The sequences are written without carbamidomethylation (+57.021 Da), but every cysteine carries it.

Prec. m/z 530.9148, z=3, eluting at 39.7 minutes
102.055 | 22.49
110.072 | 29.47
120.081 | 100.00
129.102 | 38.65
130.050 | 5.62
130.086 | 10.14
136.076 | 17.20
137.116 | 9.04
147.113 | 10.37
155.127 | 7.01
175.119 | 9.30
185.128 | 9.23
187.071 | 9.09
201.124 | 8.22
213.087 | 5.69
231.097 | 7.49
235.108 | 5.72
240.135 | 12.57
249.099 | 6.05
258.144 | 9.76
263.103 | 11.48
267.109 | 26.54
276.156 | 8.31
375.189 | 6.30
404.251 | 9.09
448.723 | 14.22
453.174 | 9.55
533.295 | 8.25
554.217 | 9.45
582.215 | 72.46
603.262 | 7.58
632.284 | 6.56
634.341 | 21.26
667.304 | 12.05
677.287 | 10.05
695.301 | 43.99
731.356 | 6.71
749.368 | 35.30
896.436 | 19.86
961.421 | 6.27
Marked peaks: 147.113 = y1 +K | 276.156 = y2 +E | 404.251 = y3 +K | 533.295 = y4 +E | 634.341 = y5 +T | 749.368 = y6 +D | 375.189 = y6++ | 896.436 = y7 +F | 448.723 = y7++ | 267.109 = b2 +HQ[+0.9840] | 453.174 = b4 +EG | 582.215 = b5 +E | 695.301 = b6 +I | 129.102 = y1-H2O | 130.086 = y1-NH3 | 258.144 = y2-H2O | 731.356 = y6-H2O | 249.099 = b2-H2O | 677.287 = b6-H2O | 554.217 = a5 | 667.304 = a6 | 187.071 = int. EG | 213.087 = int. TE-H2O | 231.097 = int. TE | 235.108 = int. FD-CO | 263.103 = int. FD | 102.055 = imm(E) | 110.072 = imm(H) | 120.081 = imm(F)
Top candidate: HQ[+0.9840]EGEIFDTEKEK
Assignment confidence: near certain
Alternatives: -
PTMs: deamidation on Q2; Chemical formula: C68H103N17O27; Monoisotopic mass: 1589.7209 Da; Precursor error: +1.0 ppm; Protein match: Large ribosomal subunit protein eL6 (RPL6, Q02878); Position in protein: 227-239; Protein's organism: Homo sapiens; Neutral mass: 1589.723 Da; Order taken from the database: H1-Q2, E3-G4

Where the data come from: Species: Homo sapiens. The sample: material: formalin-fixed paraffin-embedded tumor tissue; clinical group: diffuse large B-cell lymphoma; mixed: patient tumor and super-SILAC cell line standard; extract: tryptic peptides, strong anion exchange fractionation. Digestion was done with trypsin. Precursor fragmentation: HCD.